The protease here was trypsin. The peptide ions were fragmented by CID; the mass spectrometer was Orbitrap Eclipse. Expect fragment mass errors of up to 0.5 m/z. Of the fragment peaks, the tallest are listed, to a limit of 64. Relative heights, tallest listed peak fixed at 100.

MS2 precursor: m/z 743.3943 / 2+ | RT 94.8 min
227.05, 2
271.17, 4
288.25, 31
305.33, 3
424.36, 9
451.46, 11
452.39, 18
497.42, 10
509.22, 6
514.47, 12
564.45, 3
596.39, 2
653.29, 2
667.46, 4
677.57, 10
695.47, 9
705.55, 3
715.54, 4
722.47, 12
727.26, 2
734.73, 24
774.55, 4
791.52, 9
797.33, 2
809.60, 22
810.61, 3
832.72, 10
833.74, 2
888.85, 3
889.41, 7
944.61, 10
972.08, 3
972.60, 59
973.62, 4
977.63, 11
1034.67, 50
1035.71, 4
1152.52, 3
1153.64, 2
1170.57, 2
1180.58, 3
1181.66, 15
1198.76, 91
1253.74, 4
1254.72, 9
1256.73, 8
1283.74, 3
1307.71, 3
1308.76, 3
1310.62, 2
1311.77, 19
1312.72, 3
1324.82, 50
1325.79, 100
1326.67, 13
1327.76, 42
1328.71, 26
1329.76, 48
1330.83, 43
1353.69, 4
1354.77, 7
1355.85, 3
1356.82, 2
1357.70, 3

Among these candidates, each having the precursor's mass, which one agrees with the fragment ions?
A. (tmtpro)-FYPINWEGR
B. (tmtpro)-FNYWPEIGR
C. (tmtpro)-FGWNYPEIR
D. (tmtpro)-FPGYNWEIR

C, namely (tmtpro)-FGWNYPEIR.

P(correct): 99%
Identified fragments: 288.25 [y2], 424.36 [a1], 452.39 [b1], 497.42 [y4-NH3], 514.47 [y4], 667.46 [a3], 677.57 [y5 or b3-H2O], 695.47 [b3], 734.73 [parent-H2O++], 774.55 [y6-NH3], 791.52 [y6], 809.60 [b4], 810.61 [b4 iso1], 944.61 [a5], 972.60 [b5], 973.62 [b5 iso1], 977.63 [y7], 1034.67 [y8], 1035.71 [y8 iso1], 1181.66 [b7-NH3], 1198.76 [b7], 1283.74 [a8], 1311.77 [b8], 1312.72 [b8 iso1]